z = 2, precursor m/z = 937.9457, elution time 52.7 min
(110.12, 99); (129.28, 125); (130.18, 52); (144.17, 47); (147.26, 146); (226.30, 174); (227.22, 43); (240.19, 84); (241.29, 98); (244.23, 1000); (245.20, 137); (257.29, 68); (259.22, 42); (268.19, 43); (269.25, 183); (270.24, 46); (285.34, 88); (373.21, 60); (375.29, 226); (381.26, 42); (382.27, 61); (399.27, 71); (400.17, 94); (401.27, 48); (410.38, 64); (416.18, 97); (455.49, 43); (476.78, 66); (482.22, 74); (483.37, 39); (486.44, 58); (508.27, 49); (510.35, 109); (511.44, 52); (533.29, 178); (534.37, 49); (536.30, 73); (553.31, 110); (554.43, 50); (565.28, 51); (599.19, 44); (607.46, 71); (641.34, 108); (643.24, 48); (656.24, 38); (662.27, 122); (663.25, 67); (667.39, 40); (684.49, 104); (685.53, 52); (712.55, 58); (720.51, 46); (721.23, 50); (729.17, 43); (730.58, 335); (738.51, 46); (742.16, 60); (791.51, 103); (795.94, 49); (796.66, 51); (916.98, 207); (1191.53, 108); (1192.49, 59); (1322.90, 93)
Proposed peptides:
1) K(carb)LMHMADTIEEGTMPK (prob. 0.85)
2) anything else (prob. 0.15)
Chemical formula: C78H131N21O26S3; Error: +1.7 ppm; Precursor neutral mass: 1873.877 Da; Order not shown by the fragments: K1-L2, A6-I9, G12-T13
Ion assignments: imm. H 110.12 | y1-H2O 129.28 | a1 144.17 | y1 147.26 | y2-H2O 226.30 | y2 244.23 | a2 257.29 | b2-NH3 268.19 | b2 285.34 | y3 375.29 | b3-NH3 399.27 | b3 416.18 | y5 533.29 | y5 iso1 534.37 | b4-NH3 536.30 | b4 553.31 | b4 iso1 554.43 | y6 662.27 | y6 iso1 663.25 | b5-NH3 667.39 | b5 684.49 | b5 iso1 685.53 | y13(2+) 730.58 | b6-NH3 738.51 | y7 791.51 | y14(2+) 795.94 | y11 1191.53 | y11 iso1 1192.49 | y12 1322.90

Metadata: The study covers Homo sapiens and Mus musculus. Experimental condition: genotype: Abca4-/-Rdh8-/- double knockout; material: retina. The protease used was trypsin. Which instrument and fragmentation? Orbitrap Fusion Lumos and HCD. Low-resolution MS/MS; allow 0.5 m/z on fragment masses.